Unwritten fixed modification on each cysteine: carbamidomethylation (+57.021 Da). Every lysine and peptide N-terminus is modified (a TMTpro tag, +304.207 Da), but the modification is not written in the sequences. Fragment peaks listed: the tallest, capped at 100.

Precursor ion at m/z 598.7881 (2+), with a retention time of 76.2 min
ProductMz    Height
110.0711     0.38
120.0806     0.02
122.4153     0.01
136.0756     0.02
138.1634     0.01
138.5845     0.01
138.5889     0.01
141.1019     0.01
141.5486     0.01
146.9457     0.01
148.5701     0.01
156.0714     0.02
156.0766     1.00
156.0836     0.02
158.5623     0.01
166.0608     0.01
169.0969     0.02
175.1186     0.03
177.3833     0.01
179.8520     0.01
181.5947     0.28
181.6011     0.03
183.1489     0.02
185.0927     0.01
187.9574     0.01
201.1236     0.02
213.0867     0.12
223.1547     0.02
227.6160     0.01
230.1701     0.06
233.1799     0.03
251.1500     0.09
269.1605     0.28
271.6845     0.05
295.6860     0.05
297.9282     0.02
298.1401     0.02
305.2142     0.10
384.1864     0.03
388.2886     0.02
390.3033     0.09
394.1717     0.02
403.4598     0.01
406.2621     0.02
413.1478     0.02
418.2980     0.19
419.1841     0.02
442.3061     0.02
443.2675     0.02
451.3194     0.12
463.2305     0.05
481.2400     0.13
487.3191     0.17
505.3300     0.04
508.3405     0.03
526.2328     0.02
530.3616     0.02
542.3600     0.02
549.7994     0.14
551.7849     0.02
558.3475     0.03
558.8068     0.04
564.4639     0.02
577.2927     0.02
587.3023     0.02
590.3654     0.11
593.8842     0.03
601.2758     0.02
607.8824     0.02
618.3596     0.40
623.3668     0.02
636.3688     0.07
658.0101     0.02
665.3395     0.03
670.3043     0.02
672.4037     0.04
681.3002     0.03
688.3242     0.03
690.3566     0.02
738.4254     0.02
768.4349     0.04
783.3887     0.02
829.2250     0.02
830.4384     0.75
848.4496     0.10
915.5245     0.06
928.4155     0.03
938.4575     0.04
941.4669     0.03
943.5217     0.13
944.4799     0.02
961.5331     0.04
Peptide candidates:
1. IS[Phospho]MPDLH | confident
PTMs: phosphorylation on S2; Mass error: -1.4 ppm; Share of listed intensity explained: 65%; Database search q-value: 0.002; Protein: AHNAK nucleoprotein (Ahnak, E9Q616); Taxon: Mus musculus
Ions assigned:
  156.0766 y1
  830.4384 b5-H3PO4
  618.3596 b3-H3PO4
  110.0711 imm. H
  269.1605 y2
  418.2980 b1
  487.3191 b2-H3PO4
  549.7994 parent-H3PO4++
  943.5217 b6-H3PO4
  481.2400 y4
  213.0867 PD internal
  305.2142 cleaved tag
  251.1500 y2-H2O
  390.3033 a1
  463.2305 y4-H2O
  681.3002 y6-H3PO4
  928.4155 b5
  384.1864 y3
  185.0927 PD-CO internal

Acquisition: Sample from Mus musculus. Experimental condition: strain: Collaborative Cross strains (mixed in multiplex); material: heart; treatment: fasted 6 hours; extract: Fe-NTA phosphopeptide enrichment; multiplexed samples: male and female mice of 58 Collaborative Cross strains plus pooled reference. Peptides were produced with trypsin as the protease. Fragmentation | HCD.